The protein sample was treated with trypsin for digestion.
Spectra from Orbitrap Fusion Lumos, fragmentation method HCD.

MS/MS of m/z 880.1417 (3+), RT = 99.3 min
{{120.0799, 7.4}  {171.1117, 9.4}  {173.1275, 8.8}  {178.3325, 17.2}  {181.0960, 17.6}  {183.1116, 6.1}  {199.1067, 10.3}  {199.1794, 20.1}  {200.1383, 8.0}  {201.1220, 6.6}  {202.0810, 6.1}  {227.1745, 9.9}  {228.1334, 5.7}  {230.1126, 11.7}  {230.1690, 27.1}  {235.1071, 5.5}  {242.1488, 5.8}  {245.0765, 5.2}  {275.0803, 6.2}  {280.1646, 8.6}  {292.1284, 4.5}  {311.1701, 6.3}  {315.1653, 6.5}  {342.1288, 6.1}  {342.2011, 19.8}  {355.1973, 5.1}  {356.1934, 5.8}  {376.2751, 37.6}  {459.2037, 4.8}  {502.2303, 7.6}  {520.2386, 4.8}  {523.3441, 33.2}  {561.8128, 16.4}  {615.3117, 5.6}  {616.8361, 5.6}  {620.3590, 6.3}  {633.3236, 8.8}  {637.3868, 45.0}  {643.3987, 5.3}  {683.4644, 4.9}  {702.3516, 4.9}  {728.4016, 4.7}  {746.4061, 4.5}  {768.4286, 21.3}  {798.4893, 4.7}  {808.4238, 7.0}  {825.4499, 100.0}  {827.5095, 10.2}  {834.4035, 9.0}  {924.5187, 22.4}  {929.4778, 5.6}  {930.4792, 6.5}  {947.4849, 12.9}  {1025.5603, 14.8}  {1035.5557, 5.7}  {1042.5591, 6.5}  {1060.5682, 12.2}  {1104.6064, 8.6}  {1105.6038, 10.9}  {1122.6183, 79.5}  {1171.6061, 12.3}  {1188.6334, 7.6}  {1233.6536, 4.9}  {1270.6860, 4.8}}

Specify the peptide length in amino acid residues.
It has 22 residues.

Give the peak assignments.
376.2751  y1 +K[+229.1629]
523.3441  y2 +F
637.3868  y3 +N
768.4286  y4 +M
825.4499  y5 +G
924.5187  y6 +V
1025.5603  y7 +T
1122.6183  y8 +P
561.8128  y8^2
227.1745  b2 +LL
342.2011  b3 +D
633.3236  b6 +FGS
746.4061  b7 +L
947.4849  b9 +SN
1060.5682  b10 +L
1188.6334  b11 +Q
620.3590  y3-17
808.4238  y5-17
1104.6064  y8-18
1233.6536  y9-17
616.8361  y9-18^2
615.3117  b6-18
728.4016  b7-18
929.4778  b9-18
1042.5591  b10-18
1171.6061  b11-17
199.1794  a2
171.1117  int(PT-28)
173.1275  int(SL-28)
181.0960  int(PT-18)
183.1116  int(SL-18)
199.1067  int(PT)
200.1383  int(NL-28)
201.1220  int(SL)
202.0810  int(SN)
228.1334  int(NL)
230.1126  int(TQ)
242.1488  int(LQ)
292.1284  int(FGS)
315.1653  int(LSN)
355.1973  int(PTVG)
356.1934  int(NLQ)
120.0799  immonium F
230.1690  cleaved tag
930.4792  b9-18 13C
1105.6038  y8-18 13C

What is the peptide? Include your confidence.
LLDFGSLSNLQVTQPTVGMNFK[+229.1629] (confidence 99%)

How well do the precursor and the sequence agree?
The error is -0.2 ppm, given a calculated m/z of 880.1419.

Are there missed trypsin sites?
No missed sites.